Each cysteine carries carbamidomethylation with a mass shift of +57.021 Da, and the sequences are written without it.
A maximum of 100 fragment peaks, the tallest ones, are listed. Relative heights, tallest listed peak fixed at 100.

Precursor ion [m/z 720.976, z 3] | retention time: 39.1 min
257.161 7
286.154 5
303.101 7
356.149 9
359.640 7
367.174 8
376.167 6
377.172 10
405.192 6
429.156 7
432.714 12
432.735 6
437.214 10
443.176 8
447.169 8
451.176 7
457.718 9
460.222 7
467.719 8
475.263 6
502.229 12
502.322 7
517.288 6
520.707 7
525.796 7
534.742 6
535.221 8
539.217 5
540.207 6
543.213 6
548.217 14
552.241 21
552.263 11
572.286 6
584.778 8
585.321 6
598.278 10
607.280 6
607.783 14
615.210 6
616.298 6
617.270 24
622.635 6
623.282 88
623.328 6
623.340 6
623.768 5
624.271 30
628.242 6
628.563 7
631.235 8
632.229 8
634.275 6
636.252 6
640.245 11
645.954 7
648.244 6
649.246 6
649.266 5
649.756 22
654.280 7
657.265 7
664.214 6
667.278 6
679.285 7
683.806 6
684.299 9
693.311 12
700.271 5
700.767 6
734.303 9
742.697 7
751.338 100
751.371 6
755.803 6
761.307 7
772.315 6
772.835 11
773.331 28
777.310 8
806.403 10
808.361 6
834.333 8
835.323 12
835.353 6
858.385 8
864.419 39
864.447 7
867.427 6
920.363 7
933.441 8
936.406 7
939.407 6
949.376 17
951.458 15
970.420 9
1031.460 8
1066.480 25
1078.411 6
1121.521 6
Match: GQTCGLCGNFN[Deamidated]SIQADDFR
Probability correct: 98%
Formula: C88H133N27O33S2
Intensity explained: 43%
Bonds covered: 12 of 18
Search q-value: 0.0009
Taxon: Homo sapiens
Order taken from the database: G1-C4, G5-L6, D17-R19
Assignments: 367.17 y6-H2O^2; 376.17 y6^2; 429.16 b4-H2O; 432.71 y7^2; 437.21 y3; 447.17 b4; 467.72 y8-NH3^2; 535.22 y4-NH3; 552.24 y4; 598.28 y10-H2O^2; 607.28 y10^2; 617.27 b6; 623.28 y5; 683.81 y12-H2O^2; 684.30 y12-NH3^2; 734.30 y6-NH3; 751.34 y6; 772.84 y13^2; 777.31 b7; 834.33 b8; 864.42 y7; 933.44 y8-H2O; 951.46 y8; 1066.48 y9; 1078.41 b10-NH3

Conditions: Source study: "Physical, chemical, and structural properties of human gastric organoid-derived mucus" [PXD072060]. Species in the dataset: Homo sapiens and Sus scrofa domesticus. The enzyme used for digestion was trypsin. The spectra were recorded on Bruker Daltonics timsTOF series.